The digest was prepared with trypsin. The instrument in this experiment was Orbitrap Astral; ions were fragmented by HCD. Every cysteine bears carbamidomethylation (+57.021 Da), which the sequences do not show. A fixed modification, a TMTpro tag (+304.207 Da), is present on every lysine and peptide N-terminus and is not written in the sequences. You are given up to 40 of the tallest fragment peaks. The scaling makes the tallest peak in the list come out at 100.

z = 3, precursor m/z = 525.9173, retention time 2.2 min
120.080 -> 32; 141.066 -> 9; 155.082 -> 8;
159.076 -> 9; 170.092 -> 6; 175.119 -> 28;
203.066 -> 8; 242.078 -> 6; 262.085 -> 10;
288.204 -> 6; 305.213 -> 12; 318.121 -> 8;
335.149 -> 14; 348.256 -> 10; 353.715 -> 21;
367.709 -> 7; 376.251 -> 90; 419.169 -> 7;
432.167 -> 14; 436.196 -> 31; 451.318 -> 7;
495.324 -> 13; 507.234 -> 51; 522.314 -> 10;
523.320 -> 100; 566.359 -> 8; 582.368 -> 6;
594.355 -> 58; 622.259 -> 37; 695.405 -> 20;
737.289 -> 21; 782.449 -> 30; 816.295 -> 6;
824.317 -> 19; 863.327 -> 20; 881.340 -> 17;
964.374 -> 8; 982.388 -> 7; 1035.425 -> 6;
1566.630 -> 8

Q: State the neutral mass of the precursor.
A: It is 1574.730 Da, since (m/z − 1.00728) × 3 gives that value.

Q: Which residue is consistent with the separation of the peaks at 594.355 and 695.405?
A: Taking the difference yields 101.050, in agreement with threonine (T), residue mass 101.048.

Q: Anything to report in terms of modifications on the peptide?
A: No, none to report.

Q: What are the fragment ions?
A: 175.119 = y1 +R | 335.149 = y2 +C | 436.196 = y3 +T | 507.234 = y4 +A | 622.259 = y5 +D | 737.289 = y6 +D | 824.317 = y7 +S | 881.340 = y8 +G | 982.388 = y9 +T | 376.251 = b1 +A | 523.320 = b2 +F | 594.355 = b3 +A | 695.405 = b4 +T | 318.121 = y2-NH3 | 419.169 = y3-NH3 | 863.327 = y8-H2O | 432.167 = y8-H2O(2+) | 964.374 = y9-H2O | 1035.425 = y10-H2O | 348.256 = a1 | 495.324 = a2 | 566.359 = a3 | 141.066 = int TG-H2O | 159.076 = int TG | 203.066 = int SD | 262.085 = int TC | 120.080 = immonium F | 305.213 = whole tag

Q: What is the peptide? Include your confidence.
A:
1) AFATGSDDATCR | 99%

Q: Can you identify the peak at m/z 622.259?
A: The ion observed at m/z 622.259 is y5. It represents the last 5 residues (DATCR), charge 1+.

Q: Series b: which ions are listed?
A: b1, b2, b3 and b4.

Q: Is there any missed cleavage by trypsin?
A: Count: 0.